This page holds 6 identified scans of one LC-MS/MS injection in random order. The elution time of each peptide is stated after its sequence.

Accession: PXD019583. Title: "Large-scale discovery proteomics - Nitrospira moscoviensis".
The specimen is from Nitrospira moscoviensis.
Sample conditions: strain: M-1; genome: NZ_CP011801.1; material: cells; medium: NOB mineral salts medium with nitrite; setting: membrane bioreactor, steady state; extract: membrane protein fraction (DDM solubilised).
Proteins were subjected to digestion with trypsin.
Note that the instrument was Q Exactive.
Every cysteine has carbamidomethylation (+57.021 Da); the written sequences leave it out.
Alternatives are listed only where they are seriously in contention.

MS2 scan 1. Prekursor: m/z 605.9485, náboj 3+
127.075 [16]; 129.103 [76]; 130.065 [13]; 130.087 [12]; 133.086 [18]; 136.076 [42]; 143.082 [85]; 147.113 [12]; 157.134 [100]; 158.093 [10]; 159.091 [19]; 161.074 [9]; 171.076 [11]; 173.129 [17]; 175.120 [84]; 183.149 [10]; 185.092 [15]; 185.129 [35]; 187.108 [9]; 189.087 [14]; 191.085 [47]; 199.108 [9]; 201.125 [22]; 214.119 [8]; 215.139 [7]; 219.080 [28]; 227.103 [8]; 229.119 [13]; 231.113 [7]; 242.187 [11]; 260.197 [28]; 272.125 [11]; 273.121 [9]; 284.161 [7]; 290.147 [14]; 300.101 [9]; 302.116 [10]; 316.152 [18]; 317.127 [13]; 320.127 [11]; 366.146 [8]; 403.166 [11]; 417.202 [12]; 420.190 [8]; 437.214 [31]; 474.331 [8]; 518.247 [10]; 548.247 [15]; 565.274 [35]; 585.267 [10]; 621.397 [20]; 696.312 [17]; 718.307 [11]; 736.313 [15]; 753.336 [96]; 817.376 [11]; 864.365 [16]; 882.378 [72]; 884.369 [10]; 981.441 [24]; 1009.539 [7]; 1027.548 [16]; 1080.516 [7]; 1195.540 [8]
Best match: SMTTSLDVVEGMQFDR
Assignment confidence: high, 99%
Fragment annotation:
127.075 [16] [unknown]; 129.103 [76] [unknown]; 130.065 [13] [unknown]; 130.087 [12] [unknown]; 133.086 [18] [unknown]; 136.076 [42] [unknown]; 143.082 [85] [unknown]; 147.113 [12] [unknown]; 157.134 [100] [unknown]; 158.093 [10] [y1-NH3]; 159.091 [19] [unknown]; 161.074 [9] [unknown]; 171.076 [11] [internal TS-H2O]; 173.129 [17] [internal SL-CO]; 175.120 [84] [y1]; 183.149 [10] [unknown]; 185.092 [15] [unknown]; 185.129 [35] [unknown]; 187.108 [9] [unknown]; 189.087 [14] [internal TS]; 191.085 [47] [a2]; 199.108 [9] [unknown]; 201.125 [22] [internal SL]; 214.119 [8] [unknown]; 215.139 [7] [unknown]; 219.080 [28] [b2]; 227.103 [8] [unknown]; 229.119 [13] [internal LD]; 231.113 [7] [unknown]; 242.187 [11] [unknown]; 260.197 [28] [unknown]; 272.125 [11] [unknown]; 273.121 [9] [y2-NH3]; 284.161 [7] [unknown]; 290.147 [14] [y2]; 300.101 [9] [unknown]; 302.116 [10] [b3-H2O]; 316.152 [18] [internal SLD]; 317.127 [13] [internal GMQ]; 320.127 [11] [b3]; 366.146 [8] [unknown]; 403.166 [11] [b4-H2O]; 417.202 [12] [unknown]; 420.190 [8] [y3-NH3]; 437.214 [31] [y3]; 474.331 [8] [unknown]; 518.247 [10] [unknown]; 548.247 [15] [y4-NH3]; 565.274 [35] [y4]; 585.267 [10] [unknown]; 621.397 [20] [unknown]; 696.312 [17] [y5]; 718.307 [11] [b7-H2O]; 736.313 [15] [b7]; 753.336 [96] [y6]; 817.376 [11] [b8-H2O]; 864.365 [16] [y7-H2O]; 882.378 [72] [y7]; 884.369 [10] [unknown]; 981.441 [24] [y8]; 1009.539 [7] [unknown]; 1027.548 [16] [unknown]; 1080.516 [7] [y9]; 1195.540 [8] [y10]
RT (min): 32.6

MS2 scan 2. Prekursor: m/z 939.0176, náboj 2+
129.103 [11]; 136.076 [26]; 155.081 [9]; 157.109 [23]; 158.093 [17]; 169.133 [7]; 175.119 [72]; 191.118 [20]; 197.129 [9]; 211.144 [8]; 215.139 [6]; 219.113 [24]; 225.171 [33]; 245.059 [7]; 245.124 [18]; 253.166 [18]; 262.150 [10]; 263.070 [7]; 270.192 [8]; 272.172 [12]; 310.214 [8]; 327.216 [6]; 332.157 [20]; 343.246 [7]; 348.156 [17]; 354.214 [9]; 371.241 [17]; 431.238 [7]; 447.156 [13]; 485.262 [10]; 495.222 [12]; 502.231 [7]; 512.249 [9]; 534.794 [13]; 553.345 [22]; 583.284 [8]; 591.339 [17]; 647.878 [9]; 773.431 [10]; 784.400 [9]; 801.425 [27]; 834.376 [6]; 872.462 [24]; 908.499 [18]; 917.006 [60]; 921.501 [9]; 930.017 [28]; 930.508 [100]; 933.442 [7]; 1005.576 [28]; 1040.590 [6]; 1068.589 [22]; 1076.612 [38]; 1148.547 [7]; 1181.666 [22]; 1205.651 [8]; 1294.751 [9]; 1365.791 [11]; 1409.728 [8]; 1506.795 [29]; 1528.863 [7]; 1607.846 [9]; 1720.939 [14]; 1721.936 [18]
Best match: RLTPGFEAPVLLAYSSR
Assignment confidence: high, 99%
Fragment annotation:
129.103 [11] [unknown]; 136.076 [26] [imm(Y)]; 155.081 [9] [internal PG]; 157.109 [23] [y1-H2O]; 158.093 [17] [y1-NH3]; 169.133 [7] [internal PV-CO]; 175.119 [72] [y1]; 191.118 [20] [unknown]; 197.129 [9] [internal PV]; 211.144 [8] [unknown]; 215.139 [6] [internal LT]; 219.113 [24] [unknown]; 225.171 [33] [unknown]; 245.059 [7] [unknown]; 245.124 [18] [y2-NH3]; 253.166 [18] [b2-NH3]; 262.150 [10] [y2]; 263.070 [7] [unknown]; 270.192 [8] [b2]; 272.172 [12] [unknown]; 310.214 [8] [internal PVL]; 327.216 [6] [unknown]; 332.157 [20] [y3-NH3]; 343.246 [7] [a3]; 348.156 [17] [internal FEA]; 354.214 [9] [b3-NH3]; 371.241 [17] [b3]; 431.238 [7] [unknown]; 447.156 [13] [unknown]; 485.262 [10] [b9^2]; 495.222 [12] [y4-NH3]; 502.231 [7] [internal PGFEA]; 512.249 [9] [y4]; 534.794 [13] [b10^2]; 553.345 [22] [unknown]; 583.284 [8] [y5]; 591.339 [17] [b11^2]; 647.878 [9] [b12^2]; 773.431 [10] [a7]; 784.400 [9] [b7-NH3]; 801.425 [27] [b7]; 834.376 [6] [unknown]; 872.462 [24] [b8]; 908.499 [18] [unknown]; 917.006 [60] [unknown]; 921.501 [9] [unknown]; 930.017 [28] [precursor-H2O^2]; 930.508 [100] [precursor-NH3^2]; 933.442 [7] [unknown]; 1005.576 [28] [y9]; 1040.590 [6] [a10]; 1068.589 [22] [b10]; 1076.612 [38] [y10]; 1148.547 [7] [unknown]; 1181.666 [22] [b11]; 1205.651 [8] [y11]; 1294.751 [9] [b12]; 1365.791 [11] [b13]; 1409.728 [8] [y13]; 1506.795 [29] [y14]; 1528.863 [7] [b14]; 1607.846 [9] [y15]; 1720.939 [14] [y16]; 1721.936 [18] [y16 isotope]
RT (min): 30.3

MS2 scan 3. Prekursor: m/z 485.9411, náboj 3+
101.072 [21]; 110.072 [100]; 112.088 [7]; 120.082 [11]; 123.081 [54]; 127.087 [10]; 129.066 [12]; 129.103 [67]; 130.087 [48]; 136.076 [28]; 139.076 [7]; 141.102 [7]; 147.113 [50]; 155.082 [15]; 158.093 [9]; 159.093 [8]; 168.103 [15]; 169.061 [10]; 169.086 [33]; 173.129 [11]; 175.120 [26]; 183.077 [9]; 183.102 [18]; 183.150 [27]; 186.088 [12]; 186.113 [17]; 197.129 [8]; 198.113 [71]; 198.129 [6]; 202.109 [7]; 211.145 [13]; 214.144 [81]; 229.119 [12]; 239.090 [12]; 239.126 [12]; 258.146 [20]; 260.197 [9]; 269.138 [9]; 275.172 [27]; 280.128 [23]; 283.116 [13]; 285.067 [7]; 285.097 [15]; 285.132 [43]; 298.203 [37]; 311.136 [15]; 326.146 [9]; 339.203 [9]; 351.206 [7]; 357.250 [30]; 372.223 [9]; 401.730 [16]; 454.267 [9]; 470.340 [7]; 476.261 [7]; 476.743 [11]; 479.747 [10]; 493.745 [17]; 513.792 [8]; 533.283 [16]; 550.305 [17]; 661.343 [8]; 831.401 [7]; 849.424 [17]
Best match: RVYGGQSTHIPLK
Assignment confidence: high, 99%
Fragment annotation:
101.072 [21] [imm(Q)]; 110.072 [100] [imm(H)]; 112.088 [7] [imm(R-NH3)]; 120.082 [11] [unknown]; 123.081 [54] [unknown]; 127.087 [10] [unknown]; 129.066 [12] [unknown]; 129.103 [67] [y1-H2O]; 130.087 [48] [y1-NH3]; 136.076 [28] [imm(Y)]; 139.076 [7] [unknown]; 141.102 [7] [unknown]; 147.113 [50] [y1]; 155.082 [15] [unknown]; 158.093 [9] [unknown]; 159.093 [8] [unknown]; 168.103 [15] [unknown]; 169.061 [10] [unknown]; 169.086 [33] [unknown]; 173.129 [11] [unknown]; 175.120 [26] [unknown]; 183.077 [9] [unknown]; 183.102 [18] [unknown]; 183.150 [27] [unknown]; 186.088 [12] [unknown]; 186.113 [17] [unknown]; 197.129 [8] [unknown]; 198.113 [71] [unknown]; 198.129 [6] [unknown]; 202.109 [7] [unknown]; 211.145 [13] [unknown]; 214.144 [81] [unknown]; 229.119 [12] [unknown]; 239.090 [12] [unknown]; 239.126 [12] [unknown]; 258.146 [20] [unknown]; 260.197 [9] [y2]; 269.138 [9] [unknown]; 275.172 [27] [unknown]; 280.128 [23] [unknown]; 283.116 [13] [unknown]; 285.067 [7] [unknown]; 285.097 [15] [unknown]; 285.132 [43] [unknown]; 298.203 [37] [unknown]; 311.136 [15] [unknown]; 326.146 [9] [internal STH]; 339.203 [9] [unknown]; 351.206 [7] [unknown]; 357.250 [30] [y3]; 372.223 [9] [unknown]; 401.730 [16] [unknown]; 454.267 [9] [unknown]; 470.340 [7] [y4]; 476.261 [7] [b4]; 476.743 [11] [unknown]; 479.747 [10] [unknown]; 493.745 [17] [b9^2]; 513.792 [8] [unknown]; 533.283 [16] [b5]; 550.305 [17] [unknown]; 661.343 [8] [b6]; 831.401 [7] [unknown]; 849.424 [17] [b8]
RT (min): 11.9

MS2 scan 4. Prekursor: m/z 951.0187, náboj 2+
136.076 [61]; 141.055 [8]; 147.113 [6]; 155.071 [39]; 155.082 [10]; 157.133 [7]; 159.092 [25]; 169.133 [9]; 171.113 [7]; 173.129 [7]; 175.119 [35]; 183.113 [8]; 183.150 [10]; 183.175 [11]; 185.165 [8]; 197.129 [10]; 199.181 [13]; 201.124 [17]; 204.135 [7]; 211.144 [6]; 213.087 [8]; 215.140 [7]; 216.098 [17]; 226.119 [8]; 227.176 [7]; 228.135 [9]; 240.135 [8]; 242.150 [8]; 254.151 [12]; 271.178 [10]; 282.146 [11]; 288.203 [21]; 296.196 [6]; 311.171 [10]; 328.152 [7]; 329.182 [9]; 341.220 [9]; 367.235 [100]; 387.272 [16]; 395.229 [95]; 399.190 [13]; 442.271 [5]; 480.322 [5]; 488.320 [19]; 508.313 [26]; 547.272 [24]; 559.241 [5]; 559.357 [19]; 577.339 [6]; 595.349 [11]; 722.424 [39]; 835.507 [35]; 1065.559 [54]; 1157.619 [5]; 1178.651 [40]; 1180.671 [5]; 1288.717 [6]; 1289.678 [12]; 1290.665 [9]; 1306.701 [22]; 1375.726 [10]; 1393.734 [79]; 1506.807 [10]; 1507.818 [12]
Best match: (-17.03)-QGLLLSQLDDIYATVLR
Assignment confidence: fairly high, 90%
Fragment annotation:
136.076 [61] [imm(Y)]; 141.055 [8] [unknown]; 147.113 [6] [unknown]; 155.071 [39] [unknown]; 155.082 [10] [unknown]; 157.133 [7] [unknown]; 159.092 [25] [unknown]; 169.133 [9] [unknown]; 171.113 [7] [internal GL]; 173.129 [7] [internal LS-CO]; 175.119 [35] [y1]; 183.113 [8] [internal LS-H2O]; 183.150 [10] [unknown]; 183.175 [11] [unknown]; 185.165 [8] [unknown]; 197.129 [10] [unknown]; 199.181 [13] [internal LL-CO]; 201.124 [17] [internal LS]; 204.135 [7] [unknown]; 211.144 [6] [unknown]; 213.087 [8] [unknown]; 215.140 [7] [unknown]; 216.098 [17] [internal SQ]; 226.119 [8] [unknown]; 227.176 [7] [internal LL]; 228.135 [9] [unknown]; 240.135 [8] [unknown]; 242.150 [8] [internal QL]; 254.151 [12] [a3]; 271.178 [10] [y2-NH3]; 282.146 [11] [b3]; 288.203 [21] [y2]; 296.196 [6] [unknown]; 311.171 [10] [internal LSQ-H2O]; 328.152 [7] [unknown]; 329.182 [9] [internal LSQ]; 341.220 [9] [unknown]; 367.235 [100] [a4]; 387.272 [16] [y3]; 395.229 [95] [b4]; 399.190 [13] [unknown]; 442.271 [5] [unknown]; 480.322 [5] [a5]; 488.320 [19] [y4]; 508.313 [26] [b5]; 547.272 [24] [unknown]; 559.241 [5] [unknown]; 559.357 [19] [y5]; 577.339 [6] [b6-H2O]; 595.349 [11] [b6]; 722.424 [39] [y6]; 835.507 [35] [y7]; 1065.559 [54] [y9]; 1157.619 [5] [unknown]; 1178.651 [40] [y10]; 1180.671 [5] [unknown]; 1288.717 [6] [unknown]; 1289.678 [12] [y11-NH3]; 1290.665 [9] [unknown]; 1306.701 [22] [y11]; 1375.726 [10] [y12-H2O]; 1393.734 [79] [y12]; 1506.807 [10] [y13]; 1507.818 [12] [y13 isotope]
RT (min): 42.7

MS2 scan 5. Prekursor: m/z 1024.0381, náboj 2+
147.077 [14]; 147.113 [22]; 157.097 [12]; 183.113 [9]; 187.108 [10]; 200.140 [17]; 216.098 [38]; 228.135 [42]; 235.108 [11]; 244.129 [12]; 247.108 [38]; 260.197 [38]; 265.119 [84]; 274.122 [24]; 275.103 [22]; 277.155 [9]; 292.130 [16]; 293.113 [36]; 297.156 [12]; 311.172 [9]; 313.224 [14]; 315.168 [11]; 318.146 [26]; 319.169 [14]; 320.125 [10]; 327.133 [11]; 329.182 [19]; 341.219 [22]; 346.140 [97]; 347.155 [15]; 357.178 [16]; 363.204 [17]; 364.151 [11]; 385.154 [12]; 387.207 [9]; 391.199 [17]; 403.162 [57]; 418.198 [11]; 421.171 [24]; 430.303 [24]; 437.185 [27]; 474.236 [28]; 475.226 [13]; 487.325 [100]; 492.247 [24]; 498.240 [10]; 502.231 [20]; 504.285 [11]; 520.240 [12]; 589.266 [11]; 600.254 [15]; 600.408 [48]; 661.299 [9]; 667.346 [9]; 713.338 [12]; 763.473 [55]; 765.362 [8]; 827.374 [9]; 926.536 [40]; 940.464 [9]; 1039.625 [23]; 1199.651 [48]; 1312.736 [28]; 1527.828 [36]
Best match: EYAGVSQLCLYYIGGILK
Assignment confidence: high, 99%
Fragment annotation:
147.077 [14] [unknown]; 147.113 [22] [y1]; 157.097 [12] [internal GV]; 183.113 [9] [unknown]; 187.108 [10] [internal VS]; 200.140 [17] [unknown]; 216.098 [38] [internal SQ]; 228.135 [42] [internal AGV]; 235.108 [11] [internal YA]; 244.129 [12] [internal GVS]; 247.108 [38] [unknown]; 260.197 [38] [y2]; 265.119 [84] [a2]; 274.122 [24] [internal LC]; 275.103 [22] [b2-H2O]; 277.155 [9] [internal LY]; 292.130 [16] [internal YAG]; 293.113 [36] [b2]; 297.156 [12] [internal VSQ-H2O]; 311.172 [9] [internal SQL-H2O]; 313.224 [14] [unknown]; 315.168 [11] [internal VSQ]; 318.146 [26] [unknown]; 319.169 [14] [unknown]; 320.125 [10] [unknown]; 327.133 [11] [internal YY]; 329.182 [19] [internal SQL]; 341.219 [22] [internal IGGI]; 346.140 [97] [b3-H2O]; 347.155 [15] [unknown]; 357.178 [16] [unknown]; 363.204 [17] [unknown]; 364.151 [11] [b3]; 385.154 [12] [unknown]; 387.207 [9] [internal LCL]; 391.199 [17] [internal YAGV]; 403.162 [57] [b4-H2O]; 418.198 [11] [unknown]; 421.171 [24] [b4]; 430.303 [24] [y4]; 437.185 [27] [internal CLY]; 474.236 [28] [unknown]; 475.226 [13] [unknown]; 487.325 [100] [y5]; 492.247 [24] [a5]; 498.240 [10] [unknown]; 502.231 [20] [b5-H2O]; 504.285 [11] [unknown]; 520.240 [12] [b5]; 589.266 [11] [b6-H2O]; 600.254 [15] [internal CLYY]; 600.408 [48] [y6]; 661.299 [9] [unknown]; 667.346 [9] [unknown]; 713.338 [12] [unknown]; 763.473 [55] [y7]; 765.362 [8] [unknown]; 827.374 [9] [unknown]; 926.536 [40] [y8]; 940.464 [9] [unknown]; 1039.625 [23] [y9]; 1199.651 [48] [y10]; 1312.736 [28] [y11]; 1527.828 [36] [y13]
RT (min): 38.5

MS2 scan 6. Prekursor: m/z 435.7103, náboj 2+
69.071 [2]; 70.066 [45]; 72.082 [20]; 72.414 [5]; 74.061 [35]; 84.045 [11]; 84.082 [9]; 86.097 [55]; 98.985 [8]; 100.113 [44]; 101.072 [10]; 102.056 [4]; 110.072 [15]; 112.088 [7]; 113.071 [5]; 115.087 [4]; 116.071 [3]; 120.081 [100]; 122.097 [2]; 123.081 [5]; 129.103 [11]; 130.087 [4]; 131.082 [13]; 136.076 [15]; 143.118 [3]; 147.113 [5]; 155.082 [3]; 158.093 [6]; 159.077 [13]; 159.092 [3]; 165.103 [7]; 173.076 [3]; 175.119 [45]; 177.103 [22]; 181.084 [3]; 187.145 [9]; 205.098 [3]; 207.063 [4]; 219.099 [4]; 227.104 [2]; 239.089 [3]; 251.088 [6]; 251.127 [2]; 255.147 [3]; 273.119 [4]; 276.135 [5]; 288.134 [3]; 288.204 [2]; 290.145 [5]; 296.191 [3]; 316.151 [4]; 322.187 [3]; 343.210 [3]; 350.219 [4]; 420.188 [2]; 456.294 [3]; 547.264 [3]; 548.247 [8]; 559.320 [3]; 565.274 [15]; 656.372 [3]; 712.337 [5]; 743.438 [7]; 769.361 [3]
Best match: TGFQFDR
Assignment confidence: high, 99%
Fragment annotation:
69.071 [2] [unknown]; 70.066 [45] [unknown]; 72.082 [20] [unknown]; 72.414 [5] [unknown]; 74.061 [35] [a1]; 84.045 [11] [imm(Q-NH3)]; 84.082 [9] [unknown]; 86.097 [55] [unknown]; 98.985 [8] [unknown]; 100.113 [44] [unknown]; 101.072 [10] [imm(Q)]; 102.056 [4] [unknown]; 110.072 [15] [unknown]; 112.088 [7] [imm(R-NH3)]; 113.071 [5] [unknown]; 115.087 [4] [unknown]; 116.071 [3] [unknown]; 120.081 [100] [imm(F)]; 122.097 [2] [unknown]; 123.081 [5] [unknown]; 129.103 [11] [unknown]; 130.087 [4] [unknown]; 131.082 [13] [a2]; 136.076 [15] [unknown]; 143.118 [3] [unknown]; 147.113 [5] [unknown]; 155.082 [3] [unknown]; 158.093 [6] [y1-NH3]; 159.077 [13] [b2]; 159.092 [3] [unknown]; 165.103 [7] [unknown]; 173.076 [3] [unknown]; 175.119 [45] [y1]; 177.103 [22] [unknown]; 181.084 [3] [unknown]; 187.145 [9] [unknown]; 205.098 [3] [unknown]; 207.063 [4] [unknown]; 219.099 [4] [unknown]; 227.104 [2] [unknown]; 239.089 [3] [unknown]; 251.088 [6] [unknown]; 251.127 [2] [unknown]; 255.147 [3] [unknown]; 273.119 [4] [y2-NH3]; 276.135 [5] [unknown]; 288.134 [3] [b3-H2O]; 288.204 [2] [unknown]; 290.145 [5] [y2]; 296.191 [3] [unknown]; 316.151 [4] [unknown]; 322.187 [3] [unknown]; 343.210 [3] [unknown]; 350.219 [4] [unknown]; 420.188 [2] [y3-NH3]; 456.294 [3] [unknown]; 547.264 [3] [y4-H2O]; 548.247 [8] [y4-NH3]; 559.320 [3] [unknown]; 565.274 [15] [y4]; 656.372 [3] [unknown]; 712.337 [5] [y5]; 743.438 [7] [unknown]; 769.361 [3] [y6]
RT (min): 17.1